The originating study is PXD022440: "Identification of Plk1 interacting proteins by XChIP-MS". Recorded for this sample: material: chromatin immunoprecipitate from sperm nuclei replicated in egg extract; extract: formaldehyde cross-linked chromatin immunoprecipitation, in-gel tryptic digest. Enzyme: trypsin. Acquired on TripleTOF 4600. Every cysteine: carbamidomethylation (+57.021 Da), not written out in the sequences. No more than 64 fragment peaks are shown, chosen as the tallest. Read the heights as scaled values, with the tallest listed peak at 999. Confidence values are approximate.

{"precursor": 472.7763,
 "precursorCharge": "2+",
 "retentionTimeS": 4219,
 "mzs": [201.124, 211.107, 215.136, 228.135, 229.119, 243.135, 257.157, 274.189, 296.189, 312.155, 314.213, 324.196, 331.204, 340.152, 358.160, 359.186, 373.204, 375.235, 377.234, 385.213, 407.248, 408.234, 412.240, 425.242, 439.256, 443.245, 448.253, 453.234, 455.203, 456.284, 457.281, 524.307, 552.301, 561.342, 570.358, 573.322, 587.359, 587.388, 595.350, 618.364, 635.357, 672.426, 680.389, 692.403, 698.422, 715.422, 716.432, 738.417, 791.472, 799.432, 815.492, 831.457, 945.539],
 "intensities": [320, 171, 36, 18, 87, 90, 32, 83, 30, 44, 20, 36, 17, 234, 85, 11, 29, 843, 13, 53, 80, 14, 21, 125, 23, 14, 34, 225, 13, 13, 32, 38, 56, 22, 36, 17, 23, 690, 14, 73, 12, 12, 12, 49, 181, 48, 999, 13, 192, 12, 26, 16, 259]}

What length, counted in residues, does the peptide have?
The peptide is 8 residues long.

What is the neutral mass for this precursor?
M = (m/z − 1.00728) × 2 = 943.538 Da.

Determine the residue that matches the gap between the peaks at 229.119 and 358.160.
The step is 129.041; glutamate (E) has residue mass 129.043 and matches it.

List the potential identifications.
#1 EVELVTVR | 99%

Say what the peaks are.
201.124 [a2]; 211.107 [b2-H2O]; 229.119 [b2]; 243.135 [EL internal]; 257.157 [y2-NH3]; 274.189 [y2]; 340.152 [b3-H2O]; 358.160 [b3]; 375.235 [y3]; 453.234 [b4-H2O]; 456.284 [y4-H2O]; 457.281 [y4-NH3]; 552.301 [b5-H2O]; 570.358 [y5-NH3]; 587.388 [y5]; 698.422 [y6-H2O]; 716.432 [y6]; 815.492 [y7]